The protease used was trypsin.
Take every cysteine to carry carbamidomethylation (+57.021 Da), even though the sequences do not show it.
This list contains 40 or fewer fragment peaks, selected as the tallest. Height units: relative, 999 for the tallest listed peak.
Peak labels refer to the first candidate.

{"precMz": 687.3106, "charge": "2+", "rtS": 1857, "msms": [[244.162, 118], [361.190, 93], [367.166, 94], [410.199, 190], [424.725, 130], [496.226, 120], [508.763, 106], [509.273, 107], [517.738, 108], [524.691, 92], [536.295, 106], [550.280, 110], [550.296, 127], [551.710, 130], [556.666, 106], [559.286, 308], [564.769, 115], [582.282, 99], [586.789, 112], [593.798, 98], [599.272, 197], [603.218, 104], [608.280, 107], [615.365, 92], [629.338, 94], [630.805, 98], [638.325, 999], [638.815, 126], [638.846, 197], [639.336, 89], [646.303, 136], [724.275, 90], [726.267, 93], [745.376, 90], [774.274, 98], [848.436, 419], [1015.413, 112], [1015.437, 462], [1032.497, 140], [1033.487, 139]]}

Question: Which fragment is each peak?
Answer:
- 848.436: y8
- 424.725: y8++
- 1015.437: y9 +S[Phospho]
- 608.280: y11++ +TV
- 508.763: y10-H3PO4++
- 559.286: y11-H3PO4++
- 599.272: y11-H2O++
- 638.325: prec-H3PO4++

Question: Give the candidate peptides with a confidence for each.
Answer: ASTVS[Phospho]PGGYMVPK, 99%

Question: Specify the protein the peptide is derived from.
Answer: Transcription factor Gibbin (AHDC1, Q5TGY3), residues 1060 to 1072.

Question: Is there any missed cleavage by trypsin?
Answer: None present.